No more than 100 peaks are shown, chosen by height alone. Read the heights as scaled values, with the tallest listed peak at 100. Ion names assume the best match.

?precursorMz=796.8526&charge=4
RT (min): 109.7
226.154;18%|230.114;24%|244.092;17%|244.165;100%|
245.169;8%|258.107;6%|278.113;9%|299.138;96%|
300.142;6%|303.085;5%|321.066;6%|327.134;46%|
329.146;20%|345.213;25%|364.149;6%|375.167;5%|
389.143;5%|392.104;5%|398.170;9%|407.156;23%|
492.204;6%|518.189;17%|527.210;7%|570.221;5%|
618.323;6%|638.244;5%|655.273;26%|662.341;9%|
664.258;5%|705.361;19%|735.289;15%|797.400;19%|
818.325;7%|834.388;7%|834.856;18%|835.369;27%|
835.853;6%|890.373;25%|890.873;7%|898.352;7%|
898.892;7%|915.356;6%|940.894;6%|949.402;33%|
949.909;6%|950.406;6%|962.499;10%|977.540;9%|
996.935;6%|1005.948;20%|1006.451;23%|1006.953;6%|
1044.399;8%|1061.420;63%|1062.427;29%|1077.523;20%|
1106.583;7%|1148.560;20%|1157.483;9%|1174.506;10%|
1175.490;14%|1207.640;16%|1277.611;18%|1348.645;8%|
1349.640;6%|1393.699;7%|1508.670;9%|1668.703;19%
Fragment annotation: y2 = 244.165, y3 = 345.213, y5 = 618.323, y6 = 705.361, y8 = 962.499, y9 = 1077.523, y10 = 1148.560, y11 = 1277.611, y12 = 1348.645, y13 = 1508.670, y14 = 1668.703, y14++ = 834.856, y15++ = 898.892, y16++ = 949.402, y17++ = 1005.948, b2 = 327.134, b3 = 398.170, b4 = 527.210, b5 = 655.273, b6 = 818.325, b8 = 1061.420, b9 = 1174.506, y2-H2O = 226.154, y15-NH3++ = 890.373, y16-NH3++ = 940.894, y17-H2O++ = 996.935, b5-NH3 = 638.244, b7-NH3 = 915.356, b8-NH3 = 1044.399, b9-NH3 = 1157.483, a2 = 299.138, int. TQ = 230.114, int. NE = 244.092, int. EQ = 258.107, int. YN = 278.113, int. C(+57.02)C(+57.02) = 321.066, int. AEQ = 329.146, int. YAE = 364.149, int. C(+57.02)LT = 375.167, int. YNE-H2O = 389.143, int. C(+57.02)C(+57.02)A = 392.104, int. YNE = 407.156, y2 isotope = 245.169, a2 isotope = 300.142, y15-NH3++ isotope = 890.873, y16++ isotope = 949.909, y16++ 2nd isotope = 950.406, y17++ isotope = 1006.451, y17++ 2nd isotope = 1006.953, b8 isotope = 1062.427, y12 isotope = 1349.640
Suggested sequence: YYAEQYNEILTQC(+57.02)C(+57.02)AEADKESC(+57.02)LTPK
Probability: 99%
Mods: carbamidomethylation on C13, carbamidomethylation on C14 and carbamidomethylation on C22
Formula: C135H206N34O49S3
Monoisotopic mass: 3183.3835 Da
Precursor mass error: -0.7 ppm
Explained intensity: 83%
Bonds covered: 20 of 25
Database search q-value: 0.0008
Observed mass: 3183.381 Da
Cleavage: one end was not made by the enzyme
Residues whose order the peaks leave open: N7-E8, K19-E20, C22-L23, P25-K26

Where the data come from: Enzyme: trypsin. MS used: Q Exactive Plus.